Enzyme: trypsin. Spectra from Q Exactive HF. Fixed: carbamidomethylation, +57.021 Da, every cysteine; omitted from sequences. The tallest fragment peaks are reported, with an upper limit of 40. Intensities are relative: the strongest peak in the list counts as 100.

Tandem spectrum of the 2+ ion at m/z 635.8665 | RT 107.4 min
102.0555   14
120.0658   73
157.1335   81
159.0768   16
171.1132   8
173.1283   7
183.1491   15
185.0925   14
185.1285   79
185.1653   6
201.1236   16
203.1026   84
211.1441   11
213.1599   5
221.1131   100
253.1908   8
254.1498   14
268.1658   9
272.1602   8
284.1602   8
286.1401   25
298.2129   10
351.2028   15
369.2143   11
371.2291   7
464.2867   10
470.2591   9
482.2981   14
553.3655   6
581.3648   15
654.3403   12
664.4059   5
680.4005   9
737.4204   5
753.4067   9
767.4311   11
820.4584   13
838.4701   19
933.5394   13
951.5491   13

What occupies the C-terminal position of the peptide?
Threonine, T.

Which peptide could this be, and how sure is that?
ALLGDPIGTLVTT - near certain

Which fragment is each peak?
102.0555 y1-18, 120.0658 y1, 157.1335 a2, 159.0768 int(GT), 171.1132 int(LG), 173.1283 int(VT-28), 183.1491 int(PI-28), 185.1285 b2, 185.1653 int(LV-28), 201.1236 int(VT), 203.1026 y2-18, 211.1441 int(PI), 213.1599 int(LV), 221.1131 y2, 254.1498 int(IGT-18), 268.1658 int(PIG), 272.1602 int(IGT), 286.1401 int(LGD), 298.2129 b3, 369.2143 int(PIGT), 371.2291 int(GTLV), 470.2591 b5, 482.2981 int(PIGTL), 581.3648 int(PIGTLV), 680.4005 b7, 737.4204 b8, 820.4584 b9-18, 838.4701 b9, 933.5394 b10-18, 951.5491 b10